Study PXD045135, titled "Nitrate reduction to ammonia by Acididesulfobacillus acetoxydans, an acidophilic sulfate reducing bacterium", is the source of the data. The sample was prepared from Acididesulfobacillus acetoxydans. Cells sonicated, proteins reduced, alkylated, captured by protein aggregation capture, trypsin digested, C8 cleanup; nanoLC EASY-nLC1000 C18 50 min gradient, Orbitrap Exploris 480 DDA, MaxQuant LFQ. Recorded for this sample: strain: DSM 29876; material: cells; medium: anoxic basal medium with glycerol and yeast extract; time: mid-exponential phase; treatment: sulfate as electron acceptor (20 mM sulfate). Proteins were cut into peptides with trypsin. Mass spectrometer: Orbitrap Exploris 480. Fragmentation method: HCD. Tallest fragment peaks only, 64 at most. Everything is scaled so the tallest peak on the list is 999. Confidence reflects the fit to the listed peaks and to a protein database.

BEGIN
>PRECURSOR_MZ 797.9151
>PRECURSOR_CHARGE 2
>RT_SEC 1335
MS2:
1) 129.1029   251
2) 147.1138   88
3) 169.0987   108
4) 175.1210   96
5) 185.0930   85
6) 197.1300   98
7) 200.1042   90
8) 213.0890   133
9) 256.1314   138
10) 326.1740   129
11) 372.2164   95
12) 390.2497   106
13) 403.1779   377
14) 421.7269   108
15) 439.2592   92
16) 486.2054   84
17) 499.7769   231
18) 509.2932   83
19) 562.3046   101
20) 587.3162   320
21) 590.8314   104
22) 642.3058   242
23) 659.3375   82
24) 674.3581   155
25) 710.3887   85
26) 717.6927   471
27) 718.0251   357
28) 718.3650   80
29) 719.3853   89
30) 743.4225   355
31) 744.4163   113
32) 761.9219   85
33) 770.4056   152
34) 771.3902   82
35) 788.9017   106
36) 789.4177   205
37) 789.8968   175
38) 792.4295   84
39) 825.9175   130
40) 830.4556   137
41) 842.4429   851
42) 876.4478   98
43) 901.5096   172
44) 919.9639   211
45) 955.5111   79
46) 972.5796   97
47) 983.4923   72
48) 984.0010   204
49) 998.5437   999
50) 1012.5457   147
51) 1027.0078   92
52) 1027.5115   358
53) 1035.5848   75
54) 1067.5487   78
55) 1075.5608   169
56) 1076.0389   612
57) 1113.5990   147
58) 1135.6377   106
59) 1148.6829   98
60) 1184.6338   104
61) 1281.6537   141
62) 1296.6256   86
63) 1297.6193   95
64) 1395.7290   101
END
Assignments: y(1) +K 147.1138, y(9) 972.5796, y(10) +Y 1135.6377, y(12) +ME 1395.7290, b(2) +QA 200.1042, y(1)-H2O 129.1029
Rank 1: QAMEYAIDKDALVK
How sure: 90%
Formula: C70H115N17O23S; Bonds covered: 4 of 13; Order taken from the database: Q1-A2, M3-E4, A6-V13
Probable co-eluting peptide: RMDPAAKPDLLATGLPASPGAASGK [z=3] - b(3) 403.1779, y(7) 587.3162, b(6) 642.3058, b(7) 770.4056, y(10) 842.4429, y(12) 1012.5457, y(13) 1113.5990, y(14) 1184.6338